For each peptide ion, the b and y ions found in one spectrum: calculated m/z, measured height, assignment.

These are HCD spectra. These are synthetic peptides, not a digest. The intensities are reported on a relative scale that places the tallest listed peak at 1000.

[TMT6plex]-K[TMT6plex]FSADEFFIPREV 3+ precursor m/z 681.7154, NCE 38
294.218 ... 160 b(1)++; 367.752 ... 120 b(2)++; 411.268 ... 210 b(3)++; 446.786 ... 80 b(4)++; 500.283 ... 390 y(4); 504.300 ... 1000 b(5)++; 568.821 ... 760 b(6)++; 587.428 ... 40 b(1);
613.367 ... 120 y(5); 642.355 ... 800 b(7)++; 715.890 ... 460 b(8)++; 760.435 ... 220 y(6); 772.432 ... 110 b(9)++; 820.958 ... 30 b(10)++; 907.504 ... 230 y(7); 1007.593 ... 60 b(5);
1036.546 ... 260 y(8); 1136.635 ... 40 b(6); 1151.573 ... 70 y(9); 1222.610 ... 50 y(10); 1283.704 ... 60 b(7); 1309.642 ... 70 y(11); 1456.711 ... 80 y(12)

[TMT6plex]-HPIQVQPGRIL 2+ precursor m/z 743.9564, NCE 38
245.186 ... 10 y(2); 367.229 ... 880 b(1); 401.287 ... 10 y(3); 402.750 ... 10 b(5)++; 464.282 ... 30 b(2); 466.779 ... 30 b(6)++; 555.361 ... 140 y(5); 577.366 ... 60 b(3);
621.867 ... 90 b(9)++; 678.409 ... 50 b(10)++; 683.420 ... 50 y(6); 705.424 ... 70 b(4); 782.488 ... 70 y(7); 804.493 ... 70 b(5); 910.547 ... 90 y(8); 932.552 ... 90 b(6);
1023.631 ... 40 y(9); 1120.684 ... 1000 y(10)

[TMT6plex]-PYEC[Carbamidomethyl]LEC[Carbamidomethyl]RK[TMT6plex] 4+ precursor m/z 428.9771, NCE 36
266.692 ... 43 y(2)++; 346.707 ... 617 y(3)++; 376.276 ... 681 y(1); 411.229 ... 277 y(4)++; 467.771 ... 404 y(5)++; 490.286 ... 426 b(2); 547.786 ... 766 y(6)++; 612.307 ... 1000 y(7)++;
619.329 ... 85 b(3); 693.839 ... 43 y(8)++

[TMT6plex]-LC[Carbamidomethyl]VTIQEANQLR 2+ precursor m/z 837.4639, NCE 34
175.119 ... 770 y(1); 288.203 ... 110 y(2); 343.254 ... 1000 b(1); 416.262 ... 70 y(3); 503.285 ... 750 b(2); 530.305 ... 90 y(4); 601.342 ... 610 y(5); 602.353 ... 590 b(3);
703.401 ... 630 b(4); 730.384 ... 140 y(6); 816.485 ... 540 b(5); 858.443 ... 300 y(7); 944.544 ... 260 b(6); 971.527 ... 190 y(8); 1072.575 ... 350 y(9); 1073.586 ... 460 b(7);
1144.623 ... 120 b(8); 1171.643 ... 160 y(10); 1258.666 ... 80 b(9); 1331.674 ... 400 y(11); 1386.725 ... 50 b(10); 1499.809 ... 50 b(11)

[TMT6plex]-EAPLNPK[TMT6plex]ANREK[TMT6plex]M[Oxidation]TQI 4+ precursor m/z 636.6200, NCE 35
359.213 ... 222 b(1); 430.250 ... 611 b(2); 517.312 ... 111 b(10)+++; 527.303 ... 56 b(3); 560.326 ... 111 b(11)+++; 597.350 ... 389 y(11)+++; 604.874 ... 167 b(7)++; 635.364 ... 56 y(12)+++;
640.387 ... 333 b(4); 705.410 ... 56 y(14)+++; 729.089 ... 56 y(15)+++; 754.430 ... 222 b(5); 775.464 ... 1000 b(10)++; 895.522 ... 56 y(11)++

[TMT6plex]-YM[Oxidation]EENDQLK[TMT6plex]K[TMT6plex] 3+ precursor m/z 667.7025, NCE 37
367.270 ... 50 y(2)++; 376.276 ... 300 y(1); 393.234 ... 230 b(1); 423.812 ... 100 y(3)++; 487.842 ... 1000 y(4)++; 540.269 ... 30 b(2); 545.355 ... 70 y(5)++; 602.377 ... 130 y(6)++;
666.898 ... 140 y(7)++; 669.312 ... 30 b(3); 731.419 ... 110 y(8)++; 733.534 ... 120 y(2); 798.354 ... 30 b(4); 804.937 ... 60 y(9)++; 813.416 ... 70 b(9)++; 846.618 ... 60 y(3);
974.676 ... 30 y(4); 1027.424 ... 130 b(6); 1089.703 ... 30 y(5); 1155.483 ... 30 b(7); 1608.867 ... 30 y(9); 1625.825 ... 100 b(9)

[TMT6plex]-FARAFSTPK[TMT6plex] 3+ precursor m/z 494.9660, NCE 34
237.168 ... 300 y(2)++; 287.692 ... 50 y(3)++; 302.692 ... 190 b(3)++; 338.211 ... 50 b(4)++; 376.276 ... 220 y(1); 377.239 ... 40 b(1); 411.745 ... 60 b(5)++; 448.276 ... 60 b(2);
455.261 ... 100 b(6)++; 473.328 ... 1000 y(2); 505.785 ... 140 b(7)++; 553.830 ... 80 y(8)++; 554.311 ... 70 b(8)++; 574.376 ... 120 y(3); 661.408 ... 140 y(4); 808.477 ... 60 y(5);
879.514 ... 60 y(6); 1010.562 ... 30 b(7)

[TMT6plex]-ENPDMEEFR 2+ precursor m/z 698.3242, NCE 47
175.119 ... 1000 y(1); 322.187 ... 830 y(2); 359.213 ... 690 b(1); 451.230 ... 180 y(3); 473.256 ... 730 b(2); 570.308 ... 60 b(3); 580.273 ... 40 y(4); 685.335 ... 830 b(4);
711.313 ... 410 y(5); 816.376 ... 100 b(5); 826.340 ... 30 y(6); 923.393 ... 50 y(7); 945.419 ... 70 b(6); 1037.436 ... 20 y(8)

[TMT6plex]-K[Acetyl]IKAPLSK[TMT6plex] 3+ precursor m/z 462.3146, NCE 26
321.231 ... 640 b(3)++; 337.226 ... 360 y(4)++; 356.750 ... 400 b(4)++; 372.744 ... 50 y(5)++; 376.276 ... 110 y(1); 405.276 ... 100 b(5)++; 461.818 ... 130 b(6)++; 463.308 ... 1000 y(2);
505.334 ... 20 b(7)++; 576.392 ... 160 y(3); 641.455 ... 60 b(3); 673.445 ... 650 y(4); 712.492 ... 180 b(4); 744.482 ... 60 y(5)